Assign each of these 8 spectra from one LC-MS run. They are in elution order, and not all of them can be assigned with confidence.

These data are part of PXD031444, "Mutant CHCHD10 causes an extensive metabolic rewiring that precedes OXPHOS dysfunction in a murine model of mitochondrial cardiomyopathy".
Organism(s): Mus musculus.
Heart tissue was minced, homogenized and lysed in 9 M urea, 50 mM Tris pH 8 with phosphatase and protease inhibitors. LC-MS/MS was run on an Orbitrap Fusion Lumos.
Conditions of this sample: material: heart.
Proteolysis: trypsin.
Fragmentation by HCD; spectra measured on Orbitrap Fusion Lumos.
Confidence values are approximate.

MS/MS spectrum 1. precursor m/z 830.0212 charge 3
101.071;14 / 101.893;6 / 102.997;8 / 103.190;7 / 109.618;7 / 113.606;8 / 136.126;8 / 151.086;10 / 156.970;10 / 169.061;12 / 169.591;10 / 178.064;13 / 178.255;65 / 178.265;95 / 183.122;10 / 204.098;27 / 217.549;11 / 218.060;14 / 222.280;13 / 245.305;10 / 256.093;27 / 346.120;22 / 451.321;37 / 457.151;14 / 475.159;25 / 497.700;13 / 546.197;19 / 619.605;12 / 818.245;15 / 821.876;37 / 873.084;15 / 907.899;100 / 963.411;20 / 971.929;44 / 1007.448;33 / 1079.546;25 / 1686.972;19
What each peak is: 451.321 -> y1, 1079.546 -> y7, 821.876 -> y11^2, 907.899 -> y13^2, 971.929 -> y14^2, 1007.448 -> y15^2, 475.159 -> b4, 546.197 -> b5, 963.411 -> y14-NH3^2, 169.061 -> b2-H2O, 457.151 -> b4-H2O, 218.060 -> internal-GC[Carbamidomethyl], 346.120 -> internal-GC[Carbamidomethyl]Q, 101.071 -> immonium Q
First choice: [Acetyl]-SGC[Carbamidomethyl]QAQGDC[Carbamidomethyl]C[Carbamidomethyl]SRPC[Carbamidomethyl]GAQDK[TMTpro]
Match probability: 90%
PTMs: acetylation on the N-terminus, carbamidomethylation on C3, carbamidomethylation on C9, carbamidomethylation on C10, carbamidomethylation on C14 and a TMTpro tag on K19 | Bond coverage: 6 of 18

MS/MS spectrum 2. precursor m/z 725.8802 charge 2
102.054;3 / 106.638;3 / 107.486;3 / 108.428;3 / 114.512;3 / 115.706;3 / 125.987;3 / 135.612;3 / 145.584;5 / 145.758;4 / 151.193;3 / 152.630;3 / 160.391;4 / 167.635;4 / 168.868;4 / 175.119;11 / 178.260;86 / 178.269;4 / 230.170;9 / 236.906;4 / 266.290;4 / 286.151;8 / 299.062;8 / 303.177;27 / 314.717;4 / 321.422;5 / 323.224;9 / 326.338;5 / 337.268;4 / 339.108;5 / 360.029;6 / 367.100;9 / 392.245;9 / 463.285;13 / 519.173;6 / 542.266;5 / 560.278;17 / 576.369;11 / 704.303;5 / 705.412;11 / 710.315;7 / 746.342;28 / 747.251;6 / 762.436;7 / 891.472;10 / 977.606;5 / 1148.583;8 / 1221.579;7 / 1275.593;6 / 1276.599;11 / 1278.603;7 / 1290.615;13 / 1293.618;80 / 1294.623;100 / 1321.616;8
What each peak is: 175.119 -> y1, 303.177 -> y2, 560.278 -> y4, 746.342 -> y6, 392.245 -> b1, 463.285 -> b2, 576.369 -> b3, 705.412 -> b4, 762.436 -> b5, 891.472 -> b6, 1148.583 -> b8, 286.151 -> y2-NH3, 542.266 -> y4-H2O, 102.054 -> immonium E
First choice: [TMTpro]-SAIEGEQEQR
Match probability: 99%
PTMs: a TMTpro tag on the N-terminus | Bond coverage: 8 of 9

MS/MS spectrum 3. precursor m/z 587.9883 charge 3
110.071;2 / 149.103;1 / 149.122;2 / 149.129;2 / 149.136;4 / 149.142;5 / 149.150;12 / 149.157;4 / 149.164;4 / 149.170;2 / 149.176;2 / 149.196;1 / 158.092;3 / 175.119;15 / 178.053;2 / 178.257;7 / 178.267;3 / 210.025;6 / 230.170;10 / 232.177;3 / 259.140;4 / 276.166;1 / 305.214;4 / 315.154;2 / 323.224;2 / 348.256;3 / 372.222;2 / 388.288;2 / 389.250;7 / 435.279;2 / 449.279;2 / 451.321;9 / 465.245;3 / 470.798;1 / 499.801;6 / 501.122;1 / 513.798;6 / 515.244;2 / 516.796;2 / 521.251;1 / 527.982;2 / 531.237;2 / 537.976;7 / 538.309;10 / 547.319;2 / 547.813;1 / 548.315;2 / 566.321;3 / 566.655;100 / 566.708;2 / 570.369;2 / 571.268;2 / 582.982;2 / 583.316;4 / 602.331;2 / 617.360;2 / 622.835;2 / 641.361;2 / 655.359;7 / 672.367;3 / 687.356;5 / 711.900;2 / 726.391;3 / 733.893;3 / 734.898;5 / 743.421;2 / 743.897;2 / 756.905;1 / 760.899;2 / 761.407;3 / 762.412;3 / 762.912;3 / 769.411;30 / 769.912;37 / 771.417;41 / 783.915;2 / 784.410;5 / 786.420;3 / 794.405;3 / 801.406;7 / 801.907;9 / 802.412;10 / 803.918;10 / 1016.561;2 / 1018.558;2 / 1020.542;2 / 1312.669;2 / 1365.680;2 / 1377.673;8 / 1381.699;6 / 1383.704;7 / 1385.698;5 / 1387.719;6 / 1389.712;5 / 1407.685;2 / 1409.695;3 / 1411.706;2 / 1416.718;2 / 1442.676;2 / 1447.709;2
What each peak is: 175.119 -> y1, 276.166 -> y2, 389.250 -> y3, 465.245 -> b1, 449.279 -> b2^2, 513.798 -> b3^2, 622.835 -> b5^2, 687.356 -> b6^2, 743.897 -> b7^2, 158.092 -> y1-NH3, 259.140 -> y2-NH3, 372.222 -> y3-NH3, 672.367 -> y6-CH4SO, 801.406 -> y7-CH4SO, 734.898 -> b7-H2O^2, 566.655 -> precursor-CH4SO^3, 305.214 -> cleaved tag
First choice: [TMTpro]-C[Carbamidomethyl]K[TMTpro]EM[Oxidation]AELTR
Match probability: 90%
PTMs: a TMTpro tag on the N-terminus, carbamidomethylation on C1, a TMTpro tag on K2 and oxidation on M4 | Bond coverage: 7 of 8

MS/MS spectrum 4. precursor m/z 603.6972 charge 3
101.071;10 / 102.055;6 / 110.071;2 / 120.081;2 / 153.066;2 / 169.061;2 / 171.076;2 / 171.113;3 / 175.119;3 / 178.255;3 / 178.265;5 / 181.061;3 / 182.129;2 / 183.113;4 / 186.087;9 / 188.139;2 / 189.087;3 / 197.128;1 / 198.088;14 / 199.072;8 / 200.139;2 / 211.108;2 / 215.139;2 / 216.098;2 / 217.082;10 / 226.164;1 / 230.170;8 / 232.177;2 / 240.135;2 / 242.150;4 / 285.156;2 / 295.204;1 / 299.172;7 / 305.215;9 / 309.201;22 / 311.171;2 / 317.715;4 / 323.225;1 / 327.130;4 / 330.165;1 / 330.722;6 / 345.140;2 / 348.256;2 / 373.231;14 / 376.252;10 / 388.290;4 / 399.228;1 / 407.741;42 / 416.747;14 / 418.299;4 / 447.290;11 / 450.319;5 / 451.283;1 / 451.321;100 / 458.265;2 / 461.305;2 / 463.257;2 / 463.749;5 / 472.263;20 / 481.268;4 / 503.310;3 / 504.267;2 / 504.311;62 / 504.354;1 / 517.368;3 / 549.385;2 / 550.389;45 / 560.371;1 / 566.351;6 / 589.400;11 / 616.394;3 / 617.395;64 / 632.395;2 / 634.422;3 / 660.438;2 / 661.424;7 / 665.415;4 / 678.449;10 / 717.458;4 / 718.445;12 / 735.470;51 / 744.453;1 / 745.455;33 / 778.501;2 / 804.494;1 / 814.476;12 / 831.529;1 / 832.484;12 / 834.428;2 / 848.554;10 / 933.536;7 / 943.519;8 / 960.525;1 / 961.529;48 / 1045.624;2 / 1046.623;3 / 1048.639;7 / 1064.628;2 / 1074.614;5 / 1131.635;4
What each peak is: 451.321 -> y1, 226.164 -> y1^2, 550.389 -> y2, 678.449 -> y3, 735.470 -> y4, 848.554 -> y5, 1064.628 -> y7, 376.252 -> b1, 447.290 -> b2, 504.311 -> b3, 617.395 -> b4, 745.455 -> b5, 832.484 -> b6, 961.529 -> b7, 1074.614 -> b8, 1131.635 -> b9, 660.438 -> y3-H2O, 661.424 -> y3-NH3, 717.458 -> y4-H2O, 718.445 -> y4-NH3, 831.529 -> y5-NH3, 1046.623 -> y7-H2O, 814.476 -> b6-H2O, 943.519 -> b7-H2O, 348.256 -> a1, 589.400 -> a4, 804.494 -> a6, 933.536 -> a7, 171.113 -> internal-GL, 186.087 -> internal-GQ, 189.087 -> internal-SE-CO, 198.088 -> internal-QS-H2O, 199.072 -> internal-SE-H2O, 216.098 -> internal-QS, 217.082 -> internal-SE, 242.150 -> internal-LQ, 285.156 -> internal-GQV, 299.172 -> internal-GLQ, 327.130 -> internal-QSE-H2O, 330.165 -> internal-SEI, 345.140 -> internal-QSE, 101.071 -> immonium Q, 102.055 -> immonium E, 305.215 -> cleaved tag
First choice: [TMTpro]-AAGLQSEIGQVK[TMTpro]
Match probability: 99%
PTMs: a TMTpro tag on the N-terminus and a TMTpro tag on K12 | Bond coverage: 11 of 11

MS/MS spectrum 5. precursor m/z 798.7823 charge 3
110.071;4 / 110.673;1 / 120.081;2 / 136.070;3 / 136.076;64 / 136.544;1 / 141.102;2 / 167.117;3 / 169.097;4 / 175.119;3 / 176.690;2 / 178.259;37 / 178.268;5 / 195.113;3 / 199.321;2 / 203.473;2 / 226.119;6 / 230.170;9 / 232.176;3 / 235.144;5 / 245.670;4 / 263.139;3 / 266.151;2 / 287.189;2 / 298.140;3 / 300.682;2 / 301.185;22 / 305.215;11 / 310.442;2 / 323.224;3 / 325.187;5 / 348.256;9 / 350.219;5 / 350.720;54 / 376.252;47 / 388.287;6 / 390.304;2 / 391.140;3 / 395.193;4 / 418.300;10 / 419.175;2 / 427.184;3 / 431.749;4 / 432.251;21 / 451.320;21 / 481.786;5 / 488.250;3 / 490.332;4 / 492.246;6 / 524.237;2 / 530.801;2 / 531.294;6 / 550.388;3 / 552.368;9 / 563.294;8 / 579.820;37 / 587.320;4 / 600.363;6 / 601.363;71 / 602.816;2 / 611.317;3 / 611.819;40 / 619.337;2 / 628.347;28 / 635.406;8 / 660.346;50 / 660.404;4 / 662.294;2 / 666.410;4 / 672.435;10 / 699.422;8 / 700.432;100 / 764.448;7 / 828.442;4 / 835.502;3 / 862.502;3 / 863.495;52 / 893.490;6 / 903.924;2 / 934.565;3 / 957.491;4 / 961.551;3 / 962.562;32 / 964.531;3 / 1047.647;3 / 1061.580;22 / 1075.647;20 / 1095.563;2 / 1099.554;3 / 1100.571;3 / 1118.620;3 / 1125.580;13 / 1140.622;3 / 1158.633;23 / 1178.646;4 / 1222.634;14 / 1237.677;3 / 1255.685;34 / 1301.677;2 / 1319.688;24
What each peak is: 451.320 -> y1, 552.368 -> y2, 828.442 -> y4, 957.491 -> y5, 1125.580 -> y7, 563.294 -> y7^2, 1222.634 -> y8, 611.819 -> y8^2, 1319.688 -> y9, 660.346 -> y9^2, 376.252 -> b1, 601.363 -> b3, 700.432 -> b4, 863.495 -> b5, 962.562 -> b6, 1075.647 -> b7, 635.406 -> y3-CH4SO, 764.448 -> y4-CH4SO, 893.490 -> y5-CH4SO, 964.531 -> y6-CH4SO, 1061.580 -> y7-CH4SO, 531.294 -> y7-CH4SO^2, 1158.633 -> y8-CH4SO, 579.820 -> y8-CH4SO^2, 602.816 -> y8-H2O^2, 1255.685 -> y9-CH4SO, 1301.677 -> y9-H2O, 628.347 -> y9-CH4SO^2, 348.256 -> a1, 672.435 -> a4, 835.502 -> a5, 934.565 -> a6, 1047.647 -> a7, 141.102 -> internal-PA-CO, 167.117 -> internal-PP-CO, 169.097 -> internal-PA, 195.113 -> internal-PP, 226.119 -> internal-PQ, 235.144 -> internal-VY-CO, 263.139 -> internal-VY, 266.151 -> internal-PPA, 298.140 -> internal-PAE, 325.187 -> internal-PQV, 395.193 -> internal-PPAE, 427.184 -> internal-PAEE, 488.250 -> internal-PQVY, 492.246 -> internal-PPPAE, 524.237 -> internal-PPAEE, 587.320 -> internal-PQVYV, 136.076 -> immonium Y, 305.215 -> cleaved tag
First choice: [TMTpro]-APQVYVLPPPAEEM[Oxidation]TK[TMTpro]
Match probability: 99%
PTMs: a TMTpro tag on the N-terminus, oxidation on M14 and a TMTpro tag on K16 | Bond coverage: 12 of 15

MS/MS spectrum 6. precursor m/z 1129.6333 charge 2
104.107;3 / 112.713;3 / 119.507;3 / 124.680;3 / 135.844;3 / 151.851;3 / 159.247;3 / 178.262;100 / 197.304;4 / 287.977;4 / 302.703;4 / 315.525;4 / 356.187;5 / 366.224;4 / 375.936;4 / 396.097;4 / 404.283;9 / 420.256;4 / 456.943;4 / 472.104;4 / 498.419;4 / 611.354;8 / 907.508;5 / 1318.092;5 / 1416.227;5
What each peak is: 611.354 -> y2, 404.283 -> b1, 907.508 -> b6
First choice: [TMTpro]-VVSSTELSALENIC[Carbamidomethyl]K[TMTpro]
Match probability: 60%

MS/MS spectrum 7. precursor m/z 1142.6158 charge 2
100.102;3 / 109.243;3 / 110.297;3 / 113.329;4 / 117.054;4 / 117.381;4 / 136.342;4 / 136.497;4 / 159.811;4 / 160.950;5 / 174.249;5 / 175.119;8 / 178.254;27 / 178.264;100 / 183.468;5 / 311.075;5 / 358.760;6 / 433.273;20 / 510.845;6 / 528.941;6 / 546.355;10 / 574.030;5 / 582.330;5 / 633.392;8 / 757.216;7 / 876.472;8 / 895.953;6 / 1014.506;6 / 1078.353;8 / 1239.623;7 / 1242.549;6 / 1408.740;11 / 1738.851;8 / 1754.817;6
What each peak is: 175.119 -> y1, 1408.740 -> y13, 1738.851 -> y16, 433.273 -> b1, 546.355 -> b2, 633.392 -> b3, 876.472 -> b5, 1239.623 -> b8
First choice: [TMTpro]-QISQDFSELSTQLTGVAR
Match probability: 90%
PTMs: a TMTpro tag on the N-terminus | Bond coverage: 6 of 17

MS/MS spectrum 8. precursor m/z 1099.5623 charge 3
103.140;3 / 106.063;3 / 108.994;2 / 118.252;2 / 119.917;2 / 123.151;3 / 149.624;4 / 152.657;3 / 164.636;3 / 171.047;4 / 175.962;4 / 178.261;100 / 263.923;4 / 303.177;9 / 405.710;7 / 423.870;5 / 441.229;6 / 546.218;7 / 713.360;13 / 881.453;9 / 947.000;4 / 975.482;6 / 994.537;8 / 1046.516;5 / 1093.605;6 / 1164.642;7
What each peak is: 303.177 -> y2, 975.482 -> y9, 1046.516 -> y10, 713.360 -> b3, 881.453 -> b5, 994.537 -> b6, 1093.605 -> b7, 1164.642 -> b8, 546.218 -> internal-PDAFD
First choice: [TMTpro]-YMNPAIVAPDAFDIIDLSAGGQLTTDQR
Match probability: 90%
PTMs: a TMTpro tag on the N-terminus | Bond coverage: 8 of 27